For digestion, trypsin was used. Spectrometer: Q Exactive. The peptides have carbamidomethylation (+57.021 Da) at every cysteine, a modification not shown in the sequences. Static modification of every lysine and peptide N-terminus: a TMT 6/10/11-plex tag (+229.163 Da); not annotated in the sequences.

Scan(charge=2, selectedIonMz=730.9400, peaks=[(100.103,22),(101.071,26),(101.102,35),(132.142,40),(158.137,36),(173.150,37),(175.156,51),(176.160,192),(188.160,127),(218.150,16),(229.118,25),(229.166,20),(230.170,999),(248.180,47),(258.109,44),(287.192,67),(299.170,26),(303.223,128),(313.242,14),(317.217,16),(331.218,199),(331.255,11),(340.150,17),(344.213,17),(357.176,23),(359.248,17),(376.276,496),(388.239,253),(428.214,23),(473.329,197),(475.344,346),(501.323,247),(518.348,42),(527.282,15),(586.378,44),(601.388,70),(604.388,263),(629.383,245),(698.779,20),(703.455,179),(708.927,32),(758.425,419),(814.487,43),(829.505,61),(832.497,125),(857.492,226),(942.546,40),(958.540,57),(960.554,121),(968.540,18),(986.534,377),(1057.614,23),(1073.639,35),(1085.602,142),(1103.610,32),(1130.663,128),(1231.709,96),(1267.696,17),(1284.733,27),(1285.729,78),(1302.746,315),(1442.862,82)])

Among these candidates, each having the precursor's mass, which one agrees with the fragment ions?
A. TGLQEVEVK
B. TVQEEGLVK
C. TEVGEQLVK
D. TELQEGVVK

Which one? A, TGLQEVEVK. b and y ions matched: 16 for A, 6 for B, 7 for C and 7 for D.

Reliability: secure
Annotated peaks: immonium Q (101.071) | internal EV (229.118) | cleaved tag (230.170) | internal QE (258.109) | internal GLQ (299.170) | a1 (303.223) | b1 (331.218) | internal QEV (357.176) | y1-NH3 (359.248) | y1 (376.276) | b2 (388.239) | internal GLQE (428.214) | a3 (473.329) | y2 (475.344) | b3 (501.323) | y3-H2O (586.378) | a4 (601.388) | y3 (604.388) | b4 (629.383) | y4 (703.455) | b5 (758.425) | y5-H2O (814.487) | y5 (832.497) | b6 (857.492) | y6-H2O (942.546) | a7 (958.540) | y6 (960.554) | b7 (986.534) | a8 (1057.614) | y7 (1073.639) | b8 (1085.602) | y8 (1130.663)